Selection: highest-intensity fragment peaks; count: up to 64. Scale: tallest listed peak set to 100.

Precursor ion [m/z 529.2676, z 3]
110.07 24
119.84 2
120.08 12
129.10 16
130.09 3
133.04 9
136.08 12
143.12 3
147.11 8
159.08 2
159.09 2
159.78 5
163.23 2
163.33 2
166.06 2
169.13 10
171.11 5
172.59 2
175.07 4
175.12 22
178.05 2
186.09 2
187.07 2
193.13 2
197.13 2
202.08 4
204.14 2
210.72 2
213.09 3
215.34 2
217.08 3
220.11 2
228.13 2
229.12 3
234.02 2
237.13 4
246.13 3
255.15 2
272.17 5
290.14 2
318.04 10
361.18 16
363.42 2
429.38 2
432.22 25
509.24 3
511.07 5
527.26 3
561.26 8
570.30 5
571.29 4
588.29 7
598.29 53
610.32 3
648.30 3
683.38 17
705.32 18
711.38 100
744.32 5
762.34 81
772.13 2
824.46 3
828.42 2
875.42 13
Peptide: [+57.0215]-RPESALLGGSEAGER
Posterior probability: 0.55
Close rivals: RPE[+57.0215]SALLGGSEAGER - 0.15; anything else - 0.30
Ion assignments (top candidate):
110.07 24 n/a
119.84 2 n/a
120.08 12 n/a
129.10 16 n/a
130.09 3 n/a
133.04 9 n/a
136.08 12 n/a
143.12 3 int(LG-CO)
147.11 8 n/a
159.08 2 int(SA)
159.09 2 n/a
159.78 5 n/a
163.23 2 n/a
163.33 2 n/a
166.06 2 n/a
169.13 10 n/a
171.11 5 int(LG)
172.59 2 n/a
175.07 4 n/a
175.12 22 y1
178.05 2 n/a
186.09 2 n/a
187.07 2 int(GE)
193.13 2 n/a
197.13 2 n/a
202.08 4 int(GGS)
204.14 2 n/a
210.72 2 n/a
213.09 3 n/a
215.34 2 n/a
217.08 3 int(ES)
220.11 2 n/a
228.13 2 int(LGG)
229.12 3 n/a
234.02 2 n/a
237.13 4 n/a
246.13 3 n/a
255.15 2 n/a
272.17 5 n/a
290.14 2 n/a
318.04 10 n/a
361.18 16 y3
363.42 2 n/a
429.38 2 n/a
432.22 25 y4
509.24 3 b4-H2O
511.07 5 n/a
527.26 3 b4
561.26 8 y5
570.30 5 a5
571.29 4 n/a
588.29 7 n/a
598.29 53 b5
610.32 3 n/a
648.30 3 y6
683.38 17 a6
705.32 18 y7
711.38 100 b6
744.32 5 y8-H2O
762.34 81 y8
772.13 2 n/a
824.46 3 b7
828.42 2 n/a
875.42 13 y9

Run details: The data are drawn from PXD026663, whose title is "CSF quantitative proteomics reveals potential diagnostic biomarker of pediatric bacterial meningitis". Origin (species): Homo sapiens. Recorded for this sample: material: cerebrospinal fluid. The digest was prepared with trypsin. Measurements were performed with Q Exactive as the instrument. These are deconvoluted peaks, so an ion of higher charge, the precursor included, can appear at its 1+ m/z.